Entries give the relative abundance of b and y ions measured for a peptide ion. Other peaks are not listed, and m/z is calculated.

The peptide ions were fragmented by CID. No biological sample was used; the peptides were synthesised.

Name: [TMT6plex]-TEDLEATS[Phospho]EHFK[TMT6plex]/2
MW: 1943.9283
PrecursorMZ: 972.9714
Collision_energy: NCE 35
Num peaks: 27
331.218 5 b1
376.276 28 y1
460.260 15 b2
523.344 24 y2
564.768 2 y7 2+
575.287 100 b3
629.289 3 y8 2+
660.403 33 y3
685.831 2 y9 2+
688.371 17 b4
711.803 4 b10 2+
743.345 5 y10 2+
785.337 21 b11 2+
789.446 34 y4
807.866 12 y11 2+
817.414 46 b5
888.451 32 b6
956.444 27 y5
989.499 14 b7
1057.492 5 y6
1128.529 13 y7
1257.571 2 y8
1285.540 3 b9
1370.656 32 y9
1422.599 4 b10
1485.682 5 y10
1569.667 7 b11

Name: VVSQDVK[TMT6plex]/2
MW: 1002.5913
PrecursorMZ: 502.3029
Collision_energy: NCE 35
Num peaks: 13
199.144 15 b2
286.176 4 b3
359.718 9 y4 2+
376.276 70 y1
403.234 100 y5 2+
414.235 11 b4
452.769 11 y6 2+
475.344 38 y2
529.262 19 b5
590.371 43 y3
628.330 21 b6
718.430 11 y4
805.462 38 y5

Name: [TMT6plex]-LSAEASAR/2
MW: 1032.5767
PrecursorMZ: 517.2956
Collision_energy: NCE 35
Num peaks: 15
175.119 16 y1
246.156 3 y2
267.138 3 y5 2+
333.188 3 y3
343.254 23 b1
404.225 87 y4
430.286 11 b2
501.323 18 b3
533.268 5 y5
604.305 12 y6
630.366 100 b4
691.337 66 y7
701.403 29 b5
788.435 38 b6
859.472 25 b7

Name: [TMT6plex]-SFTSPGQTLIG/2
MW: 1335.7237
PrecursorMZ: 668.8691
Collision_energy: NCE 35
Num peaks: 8
464.271 9 b2
588.335 9 y6
652.350 100 b4
685.388 55 y7
772.420 9 y8
934.483 18 b7
1035.531 9 b8
1148.615 27 b9

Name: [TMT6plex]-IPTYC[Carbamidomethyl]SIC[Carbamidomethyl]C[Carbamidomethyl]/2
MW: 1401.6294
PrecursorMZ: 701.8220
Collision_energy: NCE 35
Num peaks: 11
339.079 66 y2
343.254 29 b1
452.163 5 y3
539.195 11 y4
541.355 11 b3
862.289 8 y6
864.449 12 b5
951.481 8 b6
1060.390 36 y8
1064.565 100 b7
1224.595 24 b8

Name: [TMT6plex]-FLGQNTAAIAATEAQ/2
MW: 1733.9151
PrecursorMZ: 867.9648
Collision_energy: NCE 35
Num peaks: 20
347.156 2 y3
448.204 12 y4
490.323 2 b2
519.241 12 y5
590.278 37 y6
675.403 5 b4
703.362 17 y7
774.399 15 y8
789.446 5 b5
845.436 7 y9
890.493 5 b6
961.530 27 b7
1032.568 37 b8
1145.652 100 b9
1216.689 39 b10
1245.607 2 y13
1287.726 34 b11
1388.774 12 b12
1517.816 10 b13
1588.853 2 b14

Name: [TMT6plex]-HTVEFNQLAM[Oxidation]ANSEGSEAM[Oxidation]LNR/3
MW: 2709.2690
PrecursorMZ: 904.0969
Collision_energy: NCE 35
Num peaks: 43
289.162 13 y2
367.229 6 b1
402.246 35 y3
468.277 6 b2
479.253 2 b6 2+
511.732 4 y9 2+
549.281 2 y4
555.248 2 y10 2+
612.270 2 y11 2+
620.318 2 y5
635.343 10 b9 2+
647.788 10 y12 2+
708.861 4 b10 2+
721.306 25 y13 2+
749.361 15 y6
813.367 8 y15 2+
836.393 81 y7
843.456 17 b5
844.917 69 b13 2+
877.396 67 y16 2+
893.415 100 y8
934.417 8 y17 2+
937.949 40 b15 2+
957.499 27 b6
981.465 33 b16 2+
1007.951 4 y18 2+
1022.457 52 y9
1045.986 67 b17 2+
1081.505 56 b18 2+
1085.558 29 b7
1109.489 67 y10
1122.007 2 y20 2+
1155.022 71 b19 2+
1198.642 52 b8
1211.564 60 b20 2+
1223.532 73 y11
1269.679 73 b9
1294.569 46 y12
1416.714 12 b10
1441.605 29 y13
1487.751 8 b11
1512.642 25 y14
1625.726 2 y15

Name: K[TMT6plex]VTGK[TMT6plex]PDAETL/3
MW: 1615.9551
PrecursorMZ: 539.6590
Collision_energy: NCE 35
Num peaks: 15
233.150 6 y2
279.694 1 b3 2+
362.192 2 y3
457.334 7 b2
486.834 100 b5 2+
501.787 28 y7 2+
530.298 21 y8 2+
558.381 4 b3
580.822 13 y9 2+
592.874 13 b7 2+
615.403 5 b4
628.392 23 b8 2+
645.309 24 y6
692.914 55 b9 2+
743.438 14 b10 2+

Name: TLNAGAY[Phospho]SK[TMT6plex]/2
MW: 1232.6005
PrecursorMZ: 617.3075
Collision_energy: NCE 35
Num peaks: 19
215.139 3 b2
329.182 7 b3
376.276 12 y1
389.191 1 y4 2+
400.219 15 b4
417.702 10 y5 2+
453.220 6 y6 2+
457.241 4 b5
463.308 26 y2
510.242 100 y7 2+
528.278 9 b6
566.784 3 y8 2+
706.337 47 y3
771.307 9 b7
777.375 20 y4
834.396 61 y5
858.339 4 b8
905.433 24 y6
1019.476 5 y7

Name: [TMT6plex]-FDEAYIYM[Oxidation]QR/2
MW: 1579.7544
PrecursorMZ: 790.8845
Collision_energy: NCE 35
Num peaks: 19
303.178 5 y2
377.239 15 b1
450.213 3 y3
492.266 100 b2
545.255 4 y8 2+
602.769 7 y9 2+
613.276 17 y4
621.308 44 b3
692.345 24 b4
726.360 15 y5
855.409 33 b5
889.424 13 y6
960.461 27 y7
968.493 51 b6
1089.503 59 y8
1131.556 28 b7
1204.530 19 y9
1278.591 9 b8
1406.650 8 b9

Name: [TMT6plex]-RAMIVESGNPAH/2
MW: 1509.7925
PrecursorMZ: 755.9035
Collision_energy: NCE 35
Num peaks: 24
324.167 14 y3
386.271 3 b1
438.210 2 y4
457.308 1 b2
465.276 3 b6 2+
495.231 3 y5
508.792 2 b7 2+
582.263 15 y6
588.349 4 b3
594.324 54 b9 2+
642.850 51 b10 2+
678.369 100 b11 2+
701.433 13 b4
711.306 9 y7
800.501 13 b5
810.374 5 y8
923.458 2 y9
929.544 26 b6
1016.576 3 b7
1054.499 2 y10
1073.598 6 b8
1125.536 7 y11
1187.640 51 b9
1355.730 58 b11

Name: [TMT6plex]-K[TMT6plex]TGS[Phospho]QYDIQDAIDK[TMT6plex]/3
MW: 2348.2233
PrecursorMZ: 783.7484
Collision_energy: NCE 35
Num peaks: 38
294.218 2 b1 2+
302.697 2 y3 2+
344.742 5 b2 2+
373.252 3 b3 2+
376.276 46 y1
456.751 4 b4 2+
459.758 3 y6 2+
491.303 26 y2
516.300 3 y7 2+
520.781 3 b5 2+
573.814 3 y8 2+
587.428 5 b1
602.312 17 b6 2+
604.387 29 y3
655.346 4 y9 2+
659.826 47 b7 2+
675.424 51 y4
688.476 7 b2
716.368 34 b8 2+
719.375 17 y10 2+
745.497 100 b3
790.451 23 y5
802.874 5 y11 2+
831.385 1 y12 2+
837.911 48 b10 2+
873.429 28 b11 2+
881.909 13 y13 2+
912.496 2 b4
918.509 19 y6
929.971 20 b12 2+
987.485 28 b13 2+
1031.593 35 y7
1040.554 1 b5
1146.620 8 y8
1309.684 3 y9
1318.644 1 b7
1431.729 2 b8
1437.742 3 y10

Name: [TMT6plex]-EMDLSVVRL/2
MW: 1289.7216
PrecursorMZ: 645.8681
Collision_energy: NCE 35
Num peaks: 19
243.674 1 y4 2+
287.190 5 y5 2+
288.203 3 y2
343.732 4 y6 2+
359.213 10 b1
387.271 3 y3
401.245 17 y7 2+
486.340 9 y4
490.253 6 b2
573.372 18 y5
580.321 45 b8 2+
605.280 100 b3
686.456 86 y6
718.364 7 b4
801.483 6 y7
805.396 13 b5
904.465 18 b6
932.523 11 y8
1003.533 11 b7